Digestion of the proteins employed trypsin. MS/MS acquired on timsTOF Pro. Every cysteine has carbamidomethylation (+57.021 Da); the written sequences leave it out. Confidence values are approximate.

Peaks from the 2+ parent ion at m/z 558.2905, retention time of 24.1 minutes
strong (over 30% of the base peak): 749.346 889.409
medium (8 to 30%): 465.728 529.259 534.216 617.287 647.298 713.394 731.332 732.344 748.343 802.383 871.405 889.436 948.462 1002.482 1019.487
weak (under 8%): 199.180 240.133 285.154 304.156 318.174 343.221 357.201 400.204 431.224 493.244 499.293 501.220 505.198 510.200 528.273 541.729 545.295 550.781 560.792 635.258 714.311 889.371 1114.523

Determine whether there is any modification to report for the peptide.
No modification to report.

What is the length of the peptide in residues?
Its length is 10 residues.

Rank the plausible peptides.
LLSANYSYGK
ID confidence: 99%

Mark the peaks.
889.409 (y8), 1002.482 (y9), 617.287 (y5), 802.383 (y7), 732.344 (b7-NH3), 731.332 (y6), 871.405 (y8-H2O), 199.180 (a2), 714.311 (y6-NH3), 493.244 (y9-NH3++), 499.293 (b5)

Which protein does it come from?
Beta-barrel porin type 2 (CCNA_00162, A0A0H3C3X1), residues 351 to 360.

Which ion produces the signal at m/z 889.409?
At m/z 889.409: y8, corresponding to the last 8 residues (SANYSYGK), charge 1+.